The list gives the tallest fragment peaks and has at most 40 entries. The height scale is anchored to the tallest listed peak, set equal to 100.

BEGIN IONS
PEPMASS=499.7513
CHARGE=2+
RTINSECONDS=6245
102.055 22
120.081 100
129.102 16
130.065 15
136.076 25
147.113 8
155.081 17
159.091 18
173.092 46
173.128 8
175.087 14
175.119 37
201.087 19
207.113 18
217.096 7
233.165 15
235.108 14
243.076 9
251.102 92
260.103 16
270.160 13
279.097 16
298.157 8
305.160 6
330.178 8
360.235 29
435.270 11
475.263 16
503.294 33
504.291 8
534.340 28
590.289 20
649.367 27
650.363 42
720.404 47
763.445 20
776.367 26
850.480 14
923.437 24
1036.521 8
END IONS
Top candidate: DYADVLFR
Chance of being right: 99%
Modifications: none
Elemental formula: C46H67N11O14
Calculated mass: 997.4869 Da
Explained intensity: 42%
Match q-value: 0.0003
Source protein: Lactase/phlorizin hydrolase (Lct, F8VPT3)
Position in protein: 1521-1528
Labelled peaks: 120.081 imm F; 136.076 imm Y; 175.119 y1; 251.102 a2; 279.097 b2; 305.160 y2-NH3; 435.270 y3; 534.340 y4; 649.367 y5; 720.404 y6
Another precursor seems to contribute: FSLFSAAVR (2+), giving 235.108 b2; 503.294 y5; 650.363 y6; 763.445 y7; 850.480 y8

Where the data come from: Derived from Mus musculus. Sample conditions: genotype: wild type; material: intestine; extract: integral membrane fraction (carbonate-extracted); time: adult. The proteins underwent trypsin digestion.